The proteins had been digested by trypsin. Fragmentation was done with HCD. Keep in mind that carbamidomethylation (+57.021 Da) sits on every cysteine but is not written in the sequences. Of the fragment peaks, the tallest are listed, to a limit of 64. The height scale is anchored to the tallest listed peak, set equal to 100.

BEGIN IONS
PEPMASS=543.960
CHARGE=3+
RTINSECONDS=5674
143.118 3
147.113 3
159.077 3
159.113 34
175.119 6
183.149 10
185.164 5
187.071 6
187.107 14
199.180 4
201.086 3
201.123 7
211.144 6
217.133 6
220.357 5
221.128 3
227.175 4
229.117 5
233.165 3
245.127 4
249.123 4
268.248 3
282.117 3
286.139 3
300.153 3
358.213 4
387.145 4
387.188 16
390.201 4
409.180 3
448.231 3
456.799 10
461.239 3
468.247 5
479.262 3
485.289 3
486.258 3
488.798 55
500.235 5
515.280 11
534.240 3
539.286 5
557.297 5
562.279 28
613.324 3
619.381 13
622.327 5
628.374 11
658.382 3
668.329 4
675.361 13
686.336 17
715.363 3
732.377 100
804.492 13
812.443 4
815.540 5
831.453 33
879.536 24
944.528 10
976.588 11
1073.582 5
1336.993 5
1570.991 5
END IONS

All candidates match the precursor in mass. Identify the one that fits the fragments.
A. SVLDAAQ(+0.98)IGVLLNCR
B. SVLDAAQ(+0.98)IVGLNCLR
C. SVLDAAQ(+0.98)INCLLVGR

Choose B, SVLDAAQ(+0.98)IVGLNCLR. Matched b and y fragment ions: 10 for A, 12 for B and 8 for C.

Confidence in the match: very high, 99%
Assignments:
159.077	int DA-CO
159.113	a(2)
175.119	y(1)
187.071	int DA
187.107	b(2)
201.086	int AQ(+0.98)
201.123	int LD-CO
229.117	int LD
300.153	int LDA
448.231	y(3)
468.247	b(5)-H2O
486.258	b(5)
539.286	b(6)-H2O
557.297	b(6)
562.279	y(4)
668.329	b(7)-H2O
675.361	y(5)
686.336	b(7)
715.363	y(6)-NH3
732.377	y(6)
831.453	y(7)
944.528	y(8)
1073.582	y(9)